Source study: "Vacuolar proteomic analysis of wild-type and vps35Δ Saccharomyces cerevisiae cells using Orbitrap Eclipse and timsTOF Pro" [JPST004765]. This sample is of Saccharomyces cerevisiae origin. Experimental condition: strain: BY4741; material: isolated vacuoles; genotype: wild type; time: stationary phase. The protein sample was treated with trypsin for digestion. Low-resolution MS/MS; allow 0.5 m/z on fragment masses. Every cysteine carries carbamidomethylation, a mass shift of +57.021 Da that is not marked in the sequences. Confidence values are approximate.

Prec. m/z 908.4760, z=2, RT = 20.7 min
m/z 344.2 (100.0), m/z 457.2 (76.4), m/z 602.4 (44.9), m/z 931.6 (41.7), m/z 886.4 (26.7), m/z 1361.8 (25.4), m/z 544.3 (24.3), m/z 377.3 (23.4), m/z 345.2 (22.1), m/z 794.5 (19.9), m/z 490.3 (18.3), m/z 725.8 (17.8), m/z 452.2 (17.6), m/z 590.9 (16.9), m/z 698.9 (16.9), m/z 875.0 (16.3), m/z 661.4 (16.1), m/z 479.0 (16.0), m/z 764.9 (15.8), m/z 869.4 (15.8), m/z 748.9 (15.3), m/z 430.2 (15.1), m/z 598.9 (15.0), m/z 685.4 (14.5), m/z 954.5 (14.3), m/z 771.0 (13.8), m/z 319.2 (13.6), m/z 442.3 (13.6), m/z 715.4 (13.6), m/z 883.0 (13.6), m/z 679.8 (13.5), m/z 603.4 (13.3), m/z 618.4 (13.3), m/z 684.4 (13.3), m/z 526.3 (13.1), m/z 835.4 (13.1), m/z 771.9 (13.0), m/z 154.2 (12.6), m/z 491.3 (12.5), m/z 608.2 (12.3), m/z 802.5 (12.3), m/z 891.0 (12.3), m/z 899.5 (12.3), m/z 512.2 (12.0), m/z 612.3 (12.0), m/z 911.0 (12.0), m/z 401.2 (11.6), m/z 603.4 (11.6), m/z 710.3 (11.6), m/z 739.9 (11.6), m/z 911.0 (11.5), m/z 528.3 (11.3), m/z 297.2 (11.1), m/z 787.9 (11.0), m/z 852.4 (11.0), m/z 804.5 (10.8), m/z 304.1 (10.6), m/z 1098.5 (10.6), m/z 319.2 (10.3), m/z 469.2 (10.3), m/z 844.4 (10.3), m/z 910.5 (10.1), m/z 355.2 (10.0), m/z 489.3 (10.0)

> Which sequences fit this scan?
  NNDISGGNIETVLLGTAK (near certain, 99%)

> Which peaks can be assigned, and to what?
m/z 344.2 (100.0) b3+, m/z 457.2 (76.4) b4+, m/z 602.4 (44.9) y6+, m/z 931.6 (41.7) y9+, m/z 886.4 (26.7) ?, m/z 1361.8 (25.4) ?, m/z 544.3 (24.3) b5+, m/z 377.3 (23.4) ?, m/z 345.2 (22.1) ?, m/z 794.5 (19.9) y16++, m/z 490.3 (18.3) ?, m/z 725.8 (17.8) ?, m/z 452.2 (17.6) ?, m/z 590.9 (16.9) ?, m/z 698.9 (16.9) ?, m/z 875.0 (16.3) ?, m/z 661.4 (16.1) ?, m/z 479.0 (16.0) ?, m/z 764.9 (15.8) ?, m/z 869.4 (15.8) ?, m/z 748.9 (15.3) ?, m/z 430.2 (15.1) ?, m/z 598.9 (15.0) ?, m/z 685.4 (14.5) ?, m/z 954.5 (14.3) ?, m/z 771.0 (13.8) ?, m/z 319.2 (13.6) y3+, m/z 442.3 (13.6) ?, m/z 715.4 (13.6) ?, m/z 883.0 (13.6) ?, m/z 679.8 (13.5) ?, m/z 603.4 (13.3) ?, m/z 618.4 (13.3) ?, m/z 684.4 (13.3) ?, m/z 526.3 (13.1) b5-H2O+, m/z 835.4 (13.1) ?, m/z 771.9 (13.0) ?, m/z 154.2 (12.6) ?, m/z 491.3 (12.5) ?, m/z 608.2 (12.3) ?, m/z 802.5 (12.3) y8+, m/z 891.0 (12.3) ?, m/z 899.5 (12.3) parent-H2O++, m/z 512.2 (12.0) ?, m/z 612.3 (12.0) ?, m/z 911.0 (12.0) ?, m/z 401.2 (11.6) ?, m/z 603.4 (11.6) y6+ 13C, m/z 710.3 (11.6) ?, m/z 739.9 (11.6) ?, m/z 911.0 (11.5) ?, m/z 528.3 (11.3) ?, m/z 297.2 (11.1) ?, m/z 787.9 (11.0) ?, m/z 852.4 (11.0) ?, m/z 804.5 (10.8) ?, m/z 304.1 (10.6) ?, m/z 1098.5 (10.6) b11-NH3+, m/z 319.2 (10.3) ?, m/z 469.2 (10.3) ?, m/z 844.4 (10.3) ?, m/z 910.5 (10.1) ?, m/z 355.2 (10.0) ?, m/z 489.3 (10.0) y5+

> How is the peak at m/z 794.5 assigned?
Identity of m/z 794.5: y16++ - the last 16 residues (DISGGNIETVLLGTAK), charge 2+.

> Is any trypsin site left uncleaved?
Count: 0.